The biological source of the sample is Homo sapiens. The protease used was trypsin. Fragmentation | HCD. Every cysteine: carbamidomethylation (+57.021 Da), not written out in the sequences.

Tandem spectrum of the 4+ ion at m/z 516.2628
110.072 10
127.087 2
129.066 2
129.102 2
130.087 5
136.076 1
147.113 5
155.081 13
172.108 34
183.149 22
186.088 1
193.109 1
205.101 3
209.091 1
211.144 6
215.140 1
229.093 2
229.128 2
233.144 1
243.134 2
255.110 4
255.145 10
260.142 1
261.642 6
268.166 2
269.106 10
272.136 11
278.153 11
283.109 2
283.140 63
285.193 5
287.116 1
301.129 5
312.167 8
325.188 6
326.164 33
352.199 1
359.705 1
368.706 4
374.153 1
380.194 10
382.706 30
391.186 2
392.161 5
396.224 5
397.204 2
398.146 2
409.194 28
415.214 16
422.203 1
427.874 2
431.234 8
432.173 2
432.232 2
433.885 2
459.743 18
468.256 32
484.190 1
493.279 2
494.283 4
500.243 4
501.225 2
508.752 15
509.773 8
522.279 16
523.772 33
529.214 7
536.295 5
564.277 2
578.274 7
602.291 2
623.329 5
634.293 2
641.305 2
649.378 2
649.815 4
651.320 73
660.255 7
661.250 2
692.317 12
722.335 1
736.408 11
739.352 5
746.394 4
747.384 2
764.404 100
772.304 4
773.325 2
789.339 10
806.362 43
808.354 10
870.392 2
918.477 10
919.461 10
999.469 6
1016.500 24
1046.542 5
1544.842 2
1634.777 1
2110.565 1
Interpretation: DRHLELPGQPLNNYHMK (99%)
Chemical formula: C90H140N28O26S
Calculated mass: 2061.0214 Da
Matched intensity: 81%
Precursor neutral mass: 2061.022 Da
Order not shown by the fragments: D1-R2, P10-L11
Peak assignments: 764.404 b6 | 651.320 b5 | 283.140 internal PGQ | 806.362 y6 | 326.164 b5(2+) | 523.772 b9(2+) | 382.706 b6(2+) | 409.194 b3 | 1016.500 y8 | 183.149 internal LP-CO | 459.743 b8(2+) | 522.279 b4 | 415.214 y3 | 508.752 y8(2+) | 155.081 internal PG | 692.317 y5 | 272.136 b2 | 736.408 a6 | 278.153 y2 | 110.072 immonium H | 918.477 b8 | 269.106 internal HM | 380.194 internal HLE | 789.339 y6-NH3 | 431.234 b7(2+) | 529.214 internal NNYH | 578.274 y4 | 261.642 b4(2+) | 999.469 y8-NH3 | 325.188 internal PLN | 211.144 internal LP | 739.352 internal PLNNYH | 396.224 internal LPGQ | 536.295 internal RHLE | 623.329 a5 | 1046.542 b9 | 147.113 y1 | 301.129 internal YH | 130.087 y1-NH3 | 649.815 y11(2+) | 494.283 a4 | 500.243 y8-NH3(2+) | 255.110 b2-NH3 | 746.394 b6-H2O | 205.101 b3(2+) | 129.102 y1-H2O | 634.293 b5-NH3 | 747.384 b6-NH3 | 391.186 b3-H2O | 493.279 internal HLEL | 229.093 internal NN | 243.134 internal LE | 127.087 internal PG-CO | 397.204 y3-H2O | 641.305 y11-NH3(2+) | 268.166 internal LPG | 602.291 internal PLNNY | 136.076 immonium Y | 260.142 y2-H2O | 186.088 internal GQ | 215.140 internal LE-CO